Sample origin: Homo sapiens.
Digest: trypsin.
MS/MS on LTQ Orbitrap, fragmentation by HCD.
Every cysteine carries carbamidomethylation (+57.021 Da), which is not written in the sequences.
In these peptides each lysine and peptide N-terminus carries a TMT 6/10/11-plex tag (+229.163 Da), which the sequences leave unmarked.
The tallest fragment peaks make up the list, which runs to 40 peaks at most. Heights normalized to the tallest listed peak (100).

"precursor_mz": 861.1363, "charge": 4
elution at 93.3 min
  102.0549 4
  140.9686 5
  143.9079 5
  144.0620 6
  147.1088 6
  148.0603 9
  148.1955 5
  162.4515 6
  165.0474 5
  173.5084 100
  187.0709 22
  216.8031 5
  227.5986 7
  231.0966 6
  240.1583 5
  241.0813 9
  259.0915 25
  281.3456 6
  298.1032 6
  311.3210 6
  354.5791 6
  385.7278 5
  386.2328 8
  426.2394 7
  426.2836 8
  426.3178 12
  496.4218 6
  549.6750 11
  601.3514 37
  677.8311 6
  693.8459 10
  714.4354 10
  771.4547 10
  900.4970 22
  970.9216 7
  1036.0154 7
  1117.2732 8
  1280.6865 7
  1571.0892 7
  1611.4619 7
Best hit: AVNSLGEATCTAELIVETMEEGEGEGEEEE
Estimated confidence: 0.60
Alternative assignments: none of these (0.40)
Observed mass: 3440.516 Da
Annotation:
148.0603 y1
601.3514 b4
714.4354 b5
771.4547 b6
900.4970 b7
259.0915 y2-H2O
102.0549 imm. E